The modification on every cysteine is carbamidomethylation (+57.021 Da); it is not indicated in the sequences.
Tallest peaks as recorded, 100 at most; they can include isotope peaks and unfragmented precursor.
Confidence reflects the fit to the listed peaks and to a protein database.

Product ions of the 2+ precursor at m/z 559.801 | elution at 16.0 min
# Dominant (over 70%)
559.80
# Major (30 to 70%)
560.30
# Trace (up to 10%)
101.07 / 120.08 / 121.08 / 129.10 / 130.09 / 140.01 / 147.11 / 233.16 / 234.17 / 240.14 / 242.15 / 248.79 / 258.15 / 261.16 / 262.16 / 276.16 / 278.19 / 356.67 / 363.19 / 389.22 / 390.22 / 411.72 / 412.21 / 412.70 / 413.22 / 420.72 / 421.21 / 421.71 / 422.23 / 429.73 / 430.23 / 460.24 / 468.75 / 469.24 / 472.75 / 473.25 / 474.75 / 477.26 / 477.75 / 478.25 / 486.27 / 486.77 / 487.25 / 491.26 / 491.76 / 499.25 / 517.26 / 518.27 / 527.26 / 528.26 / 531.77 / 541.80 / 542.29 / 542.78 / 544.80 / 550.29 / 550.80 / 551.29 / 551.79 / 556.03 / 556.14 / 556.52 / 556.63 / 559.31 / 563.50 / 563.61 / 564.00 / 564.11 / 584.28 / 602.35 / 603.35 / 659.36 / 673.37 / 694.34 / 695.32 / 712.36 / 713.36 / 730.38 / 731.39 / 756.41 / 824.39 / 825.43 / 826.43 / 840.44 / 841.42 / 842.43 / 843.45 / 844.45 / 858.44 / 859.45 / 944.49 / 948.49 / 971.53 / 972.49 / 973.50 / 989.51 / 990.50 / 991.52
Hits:
  FLQGRGPSEK	99%
Calculated mass: 1117.5880 Da
Intensity explained: 72%
Backbone bonds with an ion: 9 of 9
Residues whose order the peaks leave open: none
Peak labels:
m/z 147.11: y(1)
m/z 276.16: y(2)
m/z 363.19: y(3)
m/z 460.24: y(4)
m/z 517.26: y(5)
m/z 673.37: y(6)
m/z 730.38: y(7)
m/z 858.44: y(8)
m/z 429.73: y(8)++
m/z 971.53: y(9)
m/z 486.27: y(9)++
m/z 261.16: b(2)
m/z 389.22: b(3)
m/z 602.35: b(5)
m/z 659.36: b(6)
m/z 756.41: b(7)
m/z 843.45: b(8)
m/z 422.23: b(8)++
m/z 972.49: b(9)
m/z 129.10: y(1)-H2O
m/z 130.09: y(1)-NH3
m/z 258.15: y(2)-H2O
m/z 499.25: y(5)-H2O
m/z 840.44: y(8)-H2O
m/z 841.42: y(8)-NH3
m/z 420.72: y(8)-H2O++
m/z 421.21: y(8)-NH3++
m/z 477.26: y(9)-H2O++
m/z 825.43: b(8)-H2O
m/z 477.75: b(9)-H2O++
m/z 233.16: a(2)
m/z 550.80: parent-H2O++
m/z 551.29: parent-NH3++
m/z 559.80: parent++
m/z 242.15: internal LQ
m/z 101.07: Q immonium
m/z 120.08: F immonium
m/z 121.08: F immonium isotope
m/z 234.17: a(2) isotope
m/z 262.16: b(2) isotope
m/z 390.22: b(3) isotope
m/z 421.71: y(8)-NH3++ isotope
m/z 430.23: y(8)++ isotope
m/z 478.25: b(9)-H2O++ isotope
m/z 486.77: y(9)++ isotope
m/z 518.27: y(5) isotope
m/z 551.79: parent-NH3++ isotope
m/z 603.35: b(5) isotope
m/z 731.39: y(7) isotope
m/z 826.43: b(8)-H2O isotope
m/z 842.43: y(8)-NH3 isotope
m/z 844.45: b(8) isotope
m/z 859.45: y(8) isotope
m/z 973.50: b(9) isotope

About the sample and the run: Experimental condition: run type: standard. The spectra were recorded with HCD fragmentation. The sample consists of synthetic peptides.